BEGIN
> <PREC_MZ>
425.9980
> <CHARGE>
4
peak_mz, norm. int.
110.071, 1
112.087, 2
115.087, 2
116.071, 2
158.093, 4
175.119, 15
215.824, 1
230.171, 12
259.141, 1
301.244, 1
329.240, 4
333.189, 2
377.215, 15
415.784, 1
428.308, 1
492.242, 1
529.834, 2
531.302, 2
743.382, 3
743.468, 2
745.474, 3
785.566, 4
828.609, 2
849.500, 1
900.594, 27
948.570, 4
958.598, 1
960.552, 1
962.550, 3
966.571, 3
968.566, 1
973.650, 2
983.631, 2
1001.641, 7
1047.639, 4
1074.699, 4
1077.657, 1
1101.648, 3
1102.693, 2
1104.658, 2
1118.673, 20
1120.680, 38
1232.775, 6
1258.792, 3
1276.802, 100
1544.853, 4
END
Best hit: (tmt)-LK(tmt)EEPDREAR
How sure: probable, 90%
Mods: a TMT 6/10/11-plex tag on the N-terminus and a TMT 6/10/11-plex tag on K2 | Share of listed intensity explained: 12% | Organism: Homo sapiens | Measured neutral mass: 1699.963 Da | Order not fixed by the main ion series: L1-E4, P5-D6, R7-A9
Ion assignments: R-NH3 immonium = 112.087 | y1-NH3 = 158.093 | y1 = 175.119 | cleaved tag = 230.171 | y4 = 531.302 | y6 = 743.382 | b4 = 958.598

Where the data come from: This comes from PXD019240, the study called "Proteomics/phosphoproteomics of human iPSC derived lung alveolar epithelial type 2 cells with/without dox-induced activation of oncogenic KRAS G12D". The origin of the sample is Homo sapiens. Conditions of this sample: strain: iPSC line with NKX2-1 GFP and SFTPC tdTomato reporters; material: iPSC-derived alveolar epithelial type 2 cells; genotype: doxycycline-inducible KRAS G12D in AAVS1; extract: whole proteome; tmt mix: doxycycline vs vehicle. Cleaved with trypsin. Mass spectrometer: Q Exactive HF-X. Peaks come from MaxQuant's processed lists, in which most multiply charged fragments are given as 1+.